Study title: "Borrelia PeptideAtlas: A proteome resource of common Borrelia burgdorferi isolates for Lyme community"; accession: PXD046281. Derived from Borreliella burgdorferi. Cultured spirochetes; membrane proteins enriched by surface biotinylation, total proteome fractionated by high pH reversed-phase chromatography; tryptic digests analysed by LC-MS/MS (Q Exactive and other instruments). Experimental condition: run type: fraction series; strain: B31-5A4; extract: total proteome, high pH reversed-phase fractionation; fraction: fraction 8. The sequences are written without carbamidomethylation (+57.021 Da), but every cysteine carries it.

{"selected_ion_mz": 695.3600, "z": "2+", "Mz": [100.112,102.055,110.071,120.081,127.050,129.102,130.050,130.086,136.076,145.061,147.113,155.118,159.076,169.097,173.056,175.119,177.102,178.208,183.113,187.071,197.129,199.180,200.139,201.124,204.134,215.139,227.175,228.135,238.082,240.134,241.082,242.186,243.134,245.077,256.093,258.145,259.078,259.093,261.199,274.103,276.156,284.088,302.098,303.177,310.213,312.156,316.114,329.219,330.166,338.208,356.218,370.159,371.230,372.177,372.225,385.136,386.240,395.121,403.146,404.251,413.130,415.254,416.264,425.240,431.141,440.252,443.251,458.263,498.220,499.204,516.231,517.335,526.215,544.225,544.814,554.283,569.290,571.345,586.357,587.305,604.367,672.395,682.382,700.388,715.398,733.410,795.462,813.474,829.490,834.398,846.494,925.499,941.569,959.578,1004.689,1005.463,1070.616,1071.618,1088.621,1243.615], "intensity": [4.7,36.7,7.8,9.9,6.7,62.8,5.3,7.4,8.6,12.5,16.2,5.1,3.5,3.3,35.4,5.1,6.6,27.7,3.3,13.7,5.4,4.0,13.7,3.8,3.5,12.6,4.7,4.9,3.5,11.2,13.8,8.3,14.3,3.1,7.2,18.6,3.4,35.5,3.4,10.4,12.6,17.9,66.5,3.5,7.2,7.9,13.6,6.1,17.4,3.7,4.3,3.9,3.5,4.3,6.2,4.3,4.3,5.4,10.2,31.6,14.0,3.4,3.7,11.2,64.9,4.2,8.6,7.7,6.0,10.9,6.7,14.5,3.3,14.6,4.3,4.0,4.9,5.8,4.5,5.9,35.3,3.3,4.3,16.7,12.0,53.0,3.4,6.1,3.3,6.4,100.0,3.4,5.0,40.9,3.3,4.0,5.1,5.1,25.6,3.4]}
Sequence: N[Deamidated]GEEILESLKEK
Confidence: 0.99
Molecular formula: C59H100N14O24; Calculated mass: 1388.7035 Da; Precursor mass error: +1.4 ppm; Matched intensity: 76%; Neutral mass: 1388.705 Da; Residues whose order the peaks leave open: N1-G2
What each peak is: 147.11 (y1), 276.16 (y2), 404.25 (y3), 517.34 (y4), 604.37 (y5), 733.41 (y6), 846.49 (y7), 959.58 (y8), 1088.62 (y9), 544.81 (y9++), 173.06 (b2), 302.10 (b3), 431.14 (b4), 544.23 (b5), 1243.62 (b11), 129.10 (y1-H2O), 130.09 (y1-NH3), 258.15 (y2-H2O), 386.24 (y3-H2O), 586.36 (y5-H2O), 715.40 (y6-H2O), 941.57 (y8-H2O), 1070.62 (y9-H2O), 284.09 (b3-H2O), 413.13 (b4-H2O), 526.22 (b5-H2O), 145.06 (a2), 274.10 (a3), 403.15 (a4), 516.23 (a5), 159.08 (GE-CO internal), 183.11 (SL-H2O internal), 187.07 (GE internal), 199.18 (IL-CO internal), 201.12 (SL internal), 215.14 (EI-CO internal), 227.18 (IL internal), 241.08 (EE-H2O internal), 242.19 (LK internal), 243.13 (EI internal), 259.09 (EE internal), 312.16 (LES-H2O internal), 316.11 (GEE internal), 329.22 (SLK internal), 330.17 (LES internal), 338.21 (EIL-H2O internal), 356.22 (EIL internal), 371.23 (LKE internal), 372.18 (EEI internal), 443.25 (ILES internal), 458.26 (ESLK internal), 102.06 (imm E), 1071.62 (y9-H2O isotope)